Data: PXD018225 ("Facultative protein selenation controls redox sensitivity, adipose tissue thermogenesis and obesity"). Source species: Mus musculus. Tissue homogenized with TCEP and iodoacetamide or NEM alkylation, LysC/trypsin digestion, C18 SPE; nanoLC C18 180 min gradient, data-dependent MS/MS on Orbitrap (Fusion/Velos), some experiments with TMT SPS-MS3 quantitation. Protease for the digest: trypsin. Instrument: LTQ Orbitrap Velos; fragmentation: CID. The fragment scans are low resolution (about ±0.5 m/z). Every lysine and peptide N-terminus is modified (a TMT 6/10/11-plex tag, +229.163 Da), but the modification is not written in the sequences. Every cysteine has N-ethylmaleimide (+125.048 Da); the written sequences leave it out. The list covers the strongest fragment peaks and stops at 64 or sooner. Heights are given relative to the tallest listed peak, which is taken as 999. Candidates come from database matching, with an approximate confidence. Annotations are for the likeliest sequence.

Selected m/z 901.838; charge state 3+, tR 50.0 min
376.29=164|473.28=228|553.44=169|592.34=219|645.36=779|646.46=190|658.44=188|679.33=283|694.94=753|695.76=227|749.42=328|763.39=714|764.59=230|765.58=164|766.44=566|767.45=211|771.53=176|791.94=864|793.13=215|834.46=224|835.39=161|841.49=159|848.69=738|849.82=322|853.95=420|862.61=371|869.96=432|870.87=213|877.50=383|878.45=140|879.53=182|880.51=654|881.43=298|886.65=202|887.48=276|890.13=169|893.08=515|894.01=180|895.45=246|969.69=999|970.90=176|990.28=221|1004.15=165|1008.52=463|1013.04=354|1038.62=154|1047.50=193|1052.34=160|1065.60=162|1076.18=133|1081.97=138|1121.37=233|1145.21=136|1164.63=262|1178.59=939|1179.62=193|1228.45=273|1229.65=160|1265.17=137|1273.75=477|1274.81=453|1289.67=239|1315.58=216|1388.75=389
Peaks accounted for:
y1 +K	376.29
y3 +SE	592.34
y4 +S	679.33
y5 +S	766.44
y6 +E	895.45
y7 +L	1008.52
y9 +GL	1178.59
y10 +H	1315.58
y10 2+	658.44
b5 2+	553.44
b7 +LA	1289.67
b7 2+	645.36
b8 +V	1388.75
b8 2+	694.94
b9 2+ +H	763.39
b10 2+ +G	791.94
b11 2+ +L	848.69
b13 2+ +LE	969.69
b14 2+ +S	1013.04
b17 2+ +SSE	1164.63
b14-H2O 2+	1004.15
b15-H2O 2+	1047.50
y5 13C	767.45
y9 13C	1179.62
Proposed peptides:
  MEKEELAVHGLLESSSEK [secure, 99%]
Chemical formula: C109[13C]12H202N25[15N]3O38S; Explained intensity: 51%; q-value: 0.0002; Residues whose order the peaks leave open: M1-E5, L6-A7, S16-E17